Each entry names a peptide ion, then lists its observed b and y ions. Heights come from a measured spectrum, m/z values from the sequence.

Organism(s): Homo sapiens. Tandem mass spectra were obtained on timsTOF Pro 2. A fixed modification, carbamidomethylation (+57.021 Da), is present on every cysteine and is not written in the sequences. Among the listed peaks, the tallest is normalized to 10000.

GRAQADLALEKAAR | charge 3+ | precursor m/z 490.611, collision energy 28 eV
287.669:1443 [y5++]
317.193:3318 [y3]
356.690:2932 [b7++]
379.730:1250 [y7++]
392.209:2404 [b8++]
413.226:2500 [b4]
436.272:2115 [y8++]
445.288:6152 [y4]
448.751:1202 [b9++]
484.263:2595 [b5]
574.331:9663 [y5]
599.290:10000 [b6]
648.357:2886 [b13++]
687.415:2595 [y6]
712.374:6826 [b7]
758.452:3174 [y7]
783.411:3511 [b8]
896.495:2788 [b9]
1025.537:529 [b10]

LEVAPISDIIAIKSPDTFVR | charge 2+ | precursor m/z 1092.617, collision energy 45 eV
413.239:6733 [b4]
522.303:5103 [y4]
623.376:4490 [b6]
821.415:10000 [y7]
938.519:6733 [b9]
949.510:2041 [y8]
1122.641:2041 [b11]
1133.631:4082 [y10]
1235.725:4695 [b12]
1363.820:7754 [b13]
1450.852:4285 [b14]
1561.858:2041 [y14]
1662.931:9590 [b16]

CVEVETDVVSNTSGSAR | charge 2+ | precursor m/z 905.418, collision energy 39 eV
260.106:3818 [b2]
389.149:8545 [b3]
477.242:3999 [y5]
488.217:4546 [b4]
617.260:7271 [b5]
692.332:4727 [y7]
718.308:2000 [b6]
779.364:1818 [y8]
878.433:8911 [y9]
977.501:10000 [y10]
1031.471:2000 [b9]
1092.528:4910 [y11]
1322.618:2000 [y13]
1421.687:5820 [y14]
1477.647:2000 [b14]
1550.729:2181 [y15]
1635.717:1818 [b16]

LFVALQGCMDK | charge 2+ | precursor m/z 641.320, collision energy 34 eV
261.160:5059 [b2]
262.140:6968 [y2]
393.180:5171 [y3]
431.265:3035 [b4]
553.211:4158 [y4]
610.232:10000 [y5]
738.291:4719 [y6]
851.375:5620 [y7]
922.412:7979 [y8]
1021.481:7866 [y9]
1168.549:1124 [y10]

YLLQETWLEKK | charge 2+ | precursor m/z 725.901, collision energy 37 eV
275.208:10000 [y2]
277.155:2500 [b2]
390.239:2222 [b3]
404.250:2314 [y3]
517.334:2964 [y4]
518.297:1296 [b4]
804.461:2222 [y6]
933.504:6665 [y7]
1061.563:2222 [y8]
1174.647:5649 [y9]

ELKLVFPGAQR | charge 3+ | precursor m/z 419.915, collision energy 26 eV
243.134:3669 [b2]
264.648:7246 [y5++]
303.178:2111 [y2]
374.215:917 [y3]
431.236:10000 [y4]
484.313:2202 [b4]
528.289:9355 [y5]
583.381:7705 [b5]
675.357:2111 [y6]
884.524:1926 [b8]

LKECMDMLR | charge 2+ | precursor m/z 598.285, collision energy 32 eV
242.186:4341 [b2]
288.203:2642 [y2]
371.229:2452 [b3]
419.243:1981 [y3]
534.270:3491 [y4]
665.311:1038 [y5]
825.342:6509 [y6]
954.384:10000 [y7]
1082.479:2170 [y8]

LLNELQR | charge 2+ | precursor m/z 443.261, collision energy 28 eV
303.178:291 [y2]
416.262:2413 [y3]
545.304:3809 [y4]
659.347:10000 [y5]
772.431:3633 [y6]

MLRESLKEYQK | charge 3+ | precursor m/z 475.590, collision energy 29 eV
275.171:6143 [y2]
438.235:6572 [y3]
448.248:3857 [y7++]
494.268:10000 [b8++]
530.276:1857 [b4]
567.277:7573 [y4]
617.308:7998 [b5]
639.829:9858 [b10++]
647.362:3142 [y10++]
695.372:7285 [y5]
730.392:7998 [b6]
858.487:6284 [b7]
987.529:1714 [b8]

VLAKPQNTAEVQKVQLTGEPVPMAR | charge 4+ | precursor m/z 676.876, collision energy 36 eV
237.628:3269 [y4++]
377.197:5576 [y3]
474.249:10000 [y4]
526.790:2307 [b10++]
573.318:1058 [y5]
637.403:4231 [b6]
640.354:2788 [b12++]
670.370:2212 [y6]
704.401:1058 [b13++]
713.398:1346 [y13++]
799.413:1250 [y7]
817.965:4038 [b15++]
856.435:6729 [y8]
957.482:6152 [y9]
1052.573:1154 [b10]
1151.642:2019 [b11]
1279.700:6924 [b12]

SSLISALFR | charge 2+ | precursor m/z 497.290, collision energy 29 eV
288.155:1930 [b3]
435.271:2192 [y3]
506.309:3157 [y4]
593.341:10000 [y5]
706.425:5176 [y6]
819.509:877 [y7]

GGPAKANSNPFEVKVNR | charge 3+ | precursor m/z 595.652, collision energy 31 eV
289.162:2593 [y2]
342.177:3210 [b8++]
388.230:2222 [y3]
446.256:2778 [y7++]
447.725:2900 [b10++]
482.272:679 [b6]
494.782:1482 [y8++]
516.325:4692 [y4]
595.320:803 [y10++]
596.315:10000 [b7]
615.394:2715 [y5]
683.347:6113 [b8]
687.860:2222 [y12++]
744.436:4692 [y6]
797.390:2469 [b9]
891.505:3518 [y7]
988.557:1605 [y8]

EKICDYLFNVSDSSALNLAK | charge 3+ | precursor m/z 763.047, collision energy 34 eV
258.145:6348 [b2]
371.229:6665 [b3]
445.277:2063 [y4]
503.264:8730 [y10++]
558.361:6348 [y5]
592.276:10000 [b9++]
641.810:8413 [b10++]
646.286:5874 [b5]
716.430:3491 [y7]
803.462:6030 [y8]
809.350:6509 [b6]
918.489:3809 [y9]
922.434:8730 [b7]
1005.521:8413 [y10]
1069.502:1746 [b8]
1104.589:1746 [y11]
1183.545:1746 [b9]